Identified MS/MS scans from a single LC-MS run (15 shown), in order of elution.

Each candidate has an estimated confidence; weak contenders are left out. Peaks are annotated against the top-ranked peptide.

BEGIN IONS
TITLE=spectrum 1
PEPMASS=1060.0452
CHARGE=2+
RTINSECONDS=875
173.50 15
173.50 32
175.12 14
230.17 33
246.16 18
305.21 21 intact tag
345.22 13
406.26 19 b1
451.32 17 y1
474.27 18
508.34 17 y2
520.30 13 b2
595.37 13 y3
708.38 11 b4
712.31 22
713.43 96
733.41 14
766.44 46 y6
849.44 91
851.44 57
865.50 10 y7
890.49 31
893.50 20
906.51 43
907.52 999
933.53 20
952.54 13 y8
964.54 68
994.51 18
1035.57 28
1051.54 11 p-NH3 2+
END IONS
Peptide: [TMTpro]-TNSTGGSSGNSVGGGSGK[TMTpro], 0.90
Chemical formula: C72[13C]14H145N23[15N]4O34 | Backbone bonds with an ion: 9 of 17 | Neutral mass: 2118.076 Da

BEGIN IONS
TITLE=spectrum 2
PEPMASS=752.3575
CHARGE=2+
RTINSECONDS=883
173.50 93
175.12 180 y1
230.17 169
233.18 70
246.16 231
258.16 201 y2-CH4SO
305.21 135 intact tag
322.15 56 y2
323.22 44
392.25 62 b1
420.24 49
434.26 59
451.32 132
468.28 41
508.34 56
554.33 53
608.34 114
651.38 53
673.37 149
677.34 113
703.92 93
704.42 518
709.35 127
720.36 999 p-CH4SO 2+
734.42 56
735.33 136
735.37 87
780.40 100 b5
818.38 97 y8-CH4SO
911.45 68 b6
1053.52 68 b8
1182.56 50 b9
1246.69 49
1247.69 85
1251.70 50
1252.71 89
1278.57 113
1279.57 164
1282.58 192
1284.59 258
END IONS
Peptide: [TMTpro]-STETGMAAEM[Oxidation]R, 0.90
Chemical formula: C53[13C]7H103N15[15N]2O23S2 | Backbone bonds with an ion: 6 of 10 | Neutral mass: 1502.700 Da

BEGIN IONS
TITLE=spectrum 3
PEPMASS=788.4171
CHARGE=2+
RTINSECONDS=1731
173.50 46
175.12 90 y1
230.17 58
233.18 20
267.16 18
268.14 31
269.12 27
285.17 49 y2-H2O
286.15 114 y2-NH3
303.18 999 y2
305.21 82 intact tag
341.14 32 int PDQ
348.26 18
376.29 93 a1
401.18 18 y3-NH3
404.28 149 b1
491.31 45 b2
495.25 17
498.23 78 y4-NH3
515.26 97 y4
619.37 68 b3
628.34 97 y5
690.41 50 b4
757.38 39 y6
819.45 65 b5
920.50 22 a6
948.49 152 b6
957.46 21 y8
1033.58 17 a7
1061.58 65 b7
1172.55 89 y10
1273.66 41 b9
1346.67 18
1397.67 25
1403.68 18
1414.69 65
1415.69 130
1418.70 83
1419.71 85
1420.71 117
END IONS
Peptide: [TMTpro]-VSQAEEIPDQR, 0.99
Chemical formula: C60[13C]7H111N17[15N]2O24 | Backbone bonds with an ion: 9 of 10 | Neutral mass: 1574.820 Da

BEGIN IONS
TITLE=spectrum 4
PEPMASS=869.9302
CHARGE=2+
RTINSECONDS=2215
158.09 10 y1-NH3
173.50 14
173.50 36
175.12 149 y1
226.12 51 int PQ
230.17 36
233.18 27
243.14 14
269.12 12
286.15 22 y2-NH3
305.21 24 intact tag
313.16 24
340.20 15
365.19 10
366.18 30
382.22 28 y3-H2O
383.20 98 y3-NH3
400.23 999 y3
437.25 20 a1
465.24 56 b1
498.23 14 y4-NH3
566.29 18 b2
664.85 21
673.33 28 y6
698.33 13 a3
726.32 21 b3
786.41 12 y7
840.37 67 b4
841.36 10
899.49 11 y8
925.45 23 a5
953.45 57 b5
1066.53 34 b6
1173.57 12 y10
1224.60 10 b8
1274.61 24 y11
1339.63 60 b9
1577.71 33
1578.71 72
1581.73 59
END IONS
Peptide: [TMTpro]-C[Carbamidomethyl]TC[Carbamidomethyl]NLLGTDPQR, 0.99
Chemical formula: C64[13C]7H120N20[15N]2O24S2 | Backbone bonds with an ion: 9 of 11 | Neutral mass: 1737.846 Da

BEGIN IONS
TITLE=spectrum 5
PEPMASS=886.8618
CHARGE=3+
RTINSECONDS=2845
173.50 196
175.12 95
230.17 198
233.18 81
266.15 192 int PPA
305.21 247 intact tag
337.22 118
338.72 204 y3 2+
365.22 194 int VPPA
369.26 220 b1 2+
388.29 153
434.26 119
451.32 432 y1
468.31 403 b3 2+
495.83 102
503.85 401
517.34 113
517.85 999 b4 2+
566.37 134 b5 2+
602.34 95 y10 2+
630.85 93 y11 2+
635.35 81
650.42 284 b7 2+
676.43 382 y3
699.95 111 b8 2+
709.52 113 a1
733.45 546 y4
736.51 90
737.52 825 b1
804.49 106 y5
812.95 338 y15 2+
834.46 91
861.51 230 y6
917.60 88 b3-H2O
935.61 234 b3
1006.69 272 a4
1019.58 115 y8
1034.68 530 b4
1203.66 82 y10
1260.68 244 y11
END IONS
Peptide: [TMTpro]-K[TMTpro]PTVPPAVGPSGTGAGPQK[TMTpro], 0.99
Chemical formula: C101[13C]21H203N25[15N]6O33 | Backbone bonds with an ion: 13 of 18 | Neutral mass: 2657.564 Da

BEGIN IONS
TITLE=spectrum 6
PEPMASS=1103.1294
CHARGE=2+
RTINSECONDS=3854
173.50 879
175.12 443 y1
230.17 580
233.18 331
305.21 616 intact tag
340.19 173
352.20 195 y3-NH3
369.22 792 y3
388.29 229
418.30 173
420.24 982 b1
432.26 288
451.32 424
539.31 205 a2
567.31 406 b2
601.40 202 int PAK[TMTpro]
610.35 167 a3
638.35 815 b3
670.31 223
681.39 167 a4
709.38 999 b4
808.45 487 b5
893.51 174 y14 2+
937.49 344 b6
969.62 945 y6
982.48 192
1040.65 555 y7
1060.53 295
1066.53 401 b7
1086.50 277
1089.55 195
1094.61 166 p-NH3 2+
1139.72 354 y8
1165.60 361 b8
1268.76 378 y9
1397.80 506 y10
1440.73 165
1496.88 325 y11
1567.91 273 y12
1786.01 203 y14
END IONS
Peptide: [TMTpro]-DFAAVEEVAPAK[TMTpro]PPR, 0.99
Chemical formula: C88[13C]14H163N21[15N]4O28 | Backbone bonds with an ion: 11 of 14 | Neutral mass: 2204.244 Da

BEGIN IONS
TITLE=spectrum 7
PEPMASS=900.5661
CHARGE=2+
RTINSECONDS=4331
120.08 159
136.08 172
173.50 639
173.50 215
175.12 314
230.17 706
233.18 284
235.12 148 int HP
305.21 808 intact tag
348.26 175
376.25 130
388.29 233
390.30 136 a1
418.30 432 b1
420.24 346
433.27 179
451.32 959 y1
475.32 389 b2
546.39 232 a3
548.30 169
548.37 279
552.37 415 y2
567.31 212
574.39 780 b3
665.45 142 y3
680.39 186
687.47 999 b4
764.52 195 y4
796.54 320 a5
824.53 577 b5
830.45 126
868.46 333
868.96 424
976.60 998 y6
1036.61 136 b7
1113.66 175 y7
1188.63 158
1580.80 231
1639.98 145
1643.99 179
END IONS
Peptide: [TMTpro]-LGVLHPDVITK[TMTpro], 0.99
Chemical formula: C71[13C]14H144N16[15N]4O21 | Backbone bonds with an ion: 9 of 10 | Neutral mass: 1799.118 Da

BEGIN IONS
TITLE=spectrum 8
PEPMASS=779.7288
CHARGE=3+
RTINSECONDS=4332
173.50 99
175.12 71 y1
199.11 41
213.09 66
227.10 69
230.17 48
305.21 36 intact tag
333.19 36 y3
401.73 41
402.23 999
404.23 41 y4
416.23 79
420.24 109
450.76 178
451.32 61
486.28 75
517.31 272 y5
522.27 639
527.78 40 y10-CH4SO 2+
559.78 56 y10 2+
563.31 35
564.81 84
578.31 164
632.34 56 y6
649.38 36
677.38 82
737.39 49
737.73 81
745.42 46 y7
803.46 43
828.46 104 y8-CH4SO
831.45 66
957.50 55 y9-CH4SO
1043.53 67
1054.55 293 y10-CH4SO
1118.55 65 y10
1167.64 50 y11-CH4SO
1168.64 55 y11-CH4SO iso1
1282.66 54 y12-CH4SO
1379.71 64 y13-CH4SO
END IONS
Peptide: [TMTpro]-NGTVM[Oxidation]APDLPEM[Oxidation]LDLAGTR, 0.90
Chemical formula: C92[13C]7H166N24[15N]2O34S2 | Backbone bonds with an ion: 7 of 18 | Neutral mass: 2336.165 Da

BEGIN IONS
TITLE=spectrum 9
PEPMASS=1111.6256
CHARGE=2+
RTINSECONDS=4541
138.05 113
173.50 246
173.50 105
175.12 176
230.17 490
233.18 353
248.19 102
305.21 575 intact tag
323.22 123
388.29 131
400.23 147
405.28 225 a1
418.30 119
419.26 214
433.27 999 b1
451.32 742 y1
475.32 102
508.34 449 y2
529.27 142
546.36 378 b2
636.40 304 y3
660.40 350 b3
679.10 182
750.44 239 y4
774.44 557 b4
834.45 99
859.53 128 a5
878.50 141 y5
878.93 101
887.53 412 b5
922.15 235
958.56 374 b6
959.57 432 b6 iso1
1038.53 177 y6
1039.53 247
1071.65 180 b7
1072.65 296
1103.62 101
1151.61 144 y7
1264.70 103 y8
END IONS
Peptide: [TMTpro]-QLNNLALLC[Carbamidomethyl]QNQGK[TMTpro], 0.99
Chemical formula: C83[13C]14H166N24[15N]4O28S | Backbone bonds with an ion: 13 of 13 | Neutral mass: 2221.237 Da

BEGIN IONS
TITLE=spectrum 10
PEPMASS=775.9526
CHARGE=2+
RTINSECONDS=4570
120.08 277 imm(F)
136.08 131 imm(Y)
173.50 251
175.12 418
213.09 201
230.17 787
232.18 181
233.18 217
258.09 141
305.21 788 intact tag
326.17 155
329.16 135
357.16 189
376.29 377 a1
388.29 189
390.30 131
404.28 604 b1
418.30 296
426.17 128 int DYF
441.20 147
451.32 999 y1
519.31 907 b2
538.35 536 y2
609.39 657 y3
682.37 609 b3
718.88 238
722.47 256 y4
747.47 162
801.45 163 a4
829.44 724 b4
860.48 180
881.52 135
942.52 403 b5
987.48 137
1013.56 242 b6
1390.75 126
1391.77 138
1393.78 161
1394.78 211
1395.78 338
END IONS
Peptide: [TMTpro]-VDYFIASK[TMTpro], 0.90
Chemical formula: C61[13C]14H117N11[15N]4O19 | Backbone bonds with an ion: 7 of 7 | Neutral mass: 1549.891 Da

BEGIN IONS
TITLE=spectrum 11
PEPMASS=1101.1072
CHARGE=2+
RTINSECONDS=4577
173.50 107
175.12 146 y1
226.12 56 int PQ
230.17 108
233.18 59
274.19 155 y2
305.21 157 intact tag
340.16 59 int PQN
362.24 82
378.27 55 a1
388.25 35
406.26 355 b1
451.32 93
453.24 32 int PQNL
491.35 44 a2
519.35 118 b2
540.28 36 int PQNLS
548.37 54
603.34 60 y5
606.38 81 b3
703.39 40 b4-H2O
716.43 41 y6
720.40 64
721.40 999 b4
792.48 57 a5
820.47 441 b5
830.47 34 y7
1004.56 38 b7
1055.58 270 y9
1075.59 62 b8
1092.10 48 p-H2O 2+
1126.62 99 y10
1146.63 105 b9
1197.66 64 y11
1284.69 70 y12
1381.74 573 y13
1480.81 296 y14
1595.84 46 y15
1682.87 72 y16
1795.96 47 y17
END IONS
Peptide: [TMTpro]-TLSDVPSAAPQNLSLEVR, 0.99
Chemical formula: C89[13C]7H162N24[15N]2O32 | Backbone bonds with an ion: 14 of 17 | Neutral mass: 2200.200 Da

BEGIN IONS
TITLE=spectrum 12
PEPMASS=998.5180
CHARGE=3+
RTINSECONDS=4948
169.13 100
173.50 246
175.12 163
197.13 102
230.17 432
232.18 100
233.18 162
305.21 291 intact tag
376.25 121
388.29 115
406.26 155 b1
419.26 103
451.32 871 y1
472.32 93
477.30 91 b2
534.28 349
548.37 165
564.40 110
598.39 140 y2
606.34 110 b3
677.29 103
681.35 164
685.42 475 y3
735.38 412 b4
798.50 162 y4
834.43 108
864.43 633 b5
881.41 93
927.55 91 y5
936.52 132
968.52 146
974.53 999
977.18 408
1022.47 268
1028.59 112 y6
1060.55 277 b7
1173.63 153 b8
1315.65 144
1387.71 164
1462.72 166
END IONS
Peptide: [TMTpro]-TAEEEPVITHGFTM[Oxidation]TTEISFK[TMTpro] selected as M+1, 0.90
Chemical formula: C121[13C]14H212N26[15N]4O43S | Backbone bonds with an ion: 13 of 20 | Neutral mass: 2992.532 Da (M+1 peak)
Likely co-fragmented peptide: [TMTpro]-NDFPEDPEFEVVVR/2 at m/z 998.50, with y1 175.12, y4 472.32, b2 534.28, b3 681.35, y8 974.53, b6 1022.47, y11 1315.65, y12 1462.72

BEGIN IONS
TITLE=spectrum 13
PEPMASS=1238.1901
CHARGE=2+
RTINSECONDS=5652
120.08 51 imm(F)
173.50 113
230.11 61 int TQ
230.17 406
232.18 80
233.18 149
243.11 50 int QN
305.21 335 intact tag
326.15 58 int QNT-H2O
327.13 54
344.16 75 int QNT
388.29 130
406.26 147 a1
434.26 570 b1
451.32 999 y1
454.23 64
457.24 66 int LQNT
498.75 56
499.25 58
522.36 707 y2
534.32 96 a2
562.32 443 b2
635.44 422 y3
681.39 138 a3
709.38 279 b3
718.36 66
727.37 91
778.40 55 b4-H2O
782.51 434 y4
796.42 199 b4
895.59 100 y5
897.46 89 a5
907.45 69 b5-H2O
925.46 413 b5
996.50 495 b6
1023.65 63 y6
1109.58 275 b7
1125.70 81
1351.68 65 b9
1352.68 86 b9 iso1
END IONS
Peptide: [TMTpro]-EQFSEALQNTQIFLAK[TMTpro], 0.99
Chemical formula: C100[13C]14H181N23[15N]4O33 | Backbone bonds with an ion: 14 of 15 | Neutral mass: 2474.366 Da

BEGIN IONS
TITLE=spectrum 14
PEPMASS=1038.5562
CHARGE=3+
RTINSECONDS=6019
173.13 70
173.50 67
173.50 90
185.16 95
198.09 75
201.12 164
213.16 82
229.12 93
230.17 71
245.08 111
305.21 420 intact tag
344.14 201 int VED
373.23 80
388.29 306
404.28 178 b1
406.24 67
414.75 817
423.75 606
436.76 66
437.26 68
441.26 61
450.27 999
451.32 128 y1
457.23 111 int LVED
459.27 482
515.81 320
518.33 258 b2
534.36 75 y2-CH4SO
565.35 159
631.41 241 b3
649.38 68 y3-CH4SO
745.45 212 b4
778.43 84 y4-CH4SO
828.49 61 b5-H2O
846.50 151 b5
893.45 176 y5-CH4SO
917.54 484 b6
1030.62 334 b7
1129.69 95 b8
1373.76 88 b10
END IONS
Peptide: [TMTpro]-VNINTALVEDIISLEEVDEDM[Oxidation]K[TMTpro], 0.90
Chemical formula: C122[13C]14H227N27[15N]4O48S | Backbone bonds with an ion: 10 of 21 | Neutral mass: 3112.647 Da

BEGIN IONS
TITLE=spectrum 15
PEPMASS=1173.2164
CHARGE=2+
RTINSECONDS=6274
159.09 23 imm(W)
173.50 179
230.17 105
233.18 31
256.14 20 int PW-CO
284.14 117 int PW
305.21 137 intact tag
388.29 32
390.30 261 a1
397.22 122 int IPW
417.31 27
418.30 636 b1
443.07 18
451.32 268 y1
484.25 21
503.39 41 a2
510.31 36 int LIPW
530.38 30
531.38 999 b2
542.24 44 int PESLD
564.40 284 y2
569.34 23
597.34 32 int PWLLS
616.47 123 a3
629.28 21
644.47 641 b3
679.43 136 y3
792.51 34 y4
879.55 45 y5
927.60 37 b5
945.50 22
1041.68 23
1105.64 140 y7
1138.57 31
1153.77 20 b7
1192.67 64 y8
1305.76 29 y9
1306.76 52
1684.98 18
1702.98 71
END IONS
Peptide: [TMTpro]-ILIPWLLSPESLDIK[TMTpro], 0.99
Chemical formula: C100[13C]14H187N19[15N]4O28 | Backbone bonds with an ion: 12 of 14 | Neutral mass: 2344.418 Da

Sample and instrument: The sample was obtained from Rattus norvegicus. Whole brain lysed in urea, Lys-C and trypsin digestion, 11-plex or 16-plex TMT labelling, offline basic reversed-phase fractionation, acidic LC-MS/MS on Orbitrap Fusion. Recorded for this sample: material: whole brain. The peptides come from proteins digested with trypsin. Instrument: Orbitrap Fusion, HCD.